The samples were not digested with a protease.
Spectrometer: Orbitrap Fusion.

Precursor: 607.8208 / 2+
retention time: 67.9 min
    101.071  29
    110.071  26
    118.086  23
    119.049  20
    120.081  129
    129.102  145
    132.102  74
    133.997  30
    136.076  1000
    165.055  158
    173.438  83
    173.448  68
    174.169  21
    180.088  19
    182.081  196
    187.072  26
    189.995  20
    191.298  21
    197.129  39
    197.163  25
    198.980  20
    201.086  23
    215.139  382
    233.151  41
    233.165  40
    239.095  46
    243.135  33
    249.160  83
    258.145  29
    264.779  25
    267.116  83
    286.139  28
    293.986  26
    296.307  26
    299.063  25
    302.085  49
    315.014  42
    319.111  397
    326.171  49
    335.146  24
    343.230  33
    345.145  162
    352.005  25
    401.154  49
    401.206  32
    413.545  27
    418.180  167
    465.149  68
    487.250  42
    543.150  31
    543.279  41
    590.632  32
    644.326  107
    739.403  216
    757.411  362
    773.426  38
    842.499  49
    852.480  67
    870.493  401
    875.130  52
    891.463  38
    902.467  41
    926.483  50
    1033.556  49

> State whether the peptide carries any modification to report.
No, none to report.

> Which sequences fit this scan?
KEVGETLLYY - 0.99

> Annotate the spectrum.
immonium Y at 136.08, y1 at 182.08, internal GE at 187.07, internal TL-H2O at 197.13, internal TL at 215.14, b2 at 258.15, internal EVG at 286.14, y2 at 345.15, internal GETL at 401.21, b5 at 543.28, b6 at 644.33, b7-H2O at 739.40, b7 at 757.41, a8 at 842.50, b8-H2O at 852.48, b8 at 870.49, b9 at 1033.56

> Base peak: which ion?
The peak at m/z 136.076 comes from immonium Y, that is, the immonium ion of tyrosine.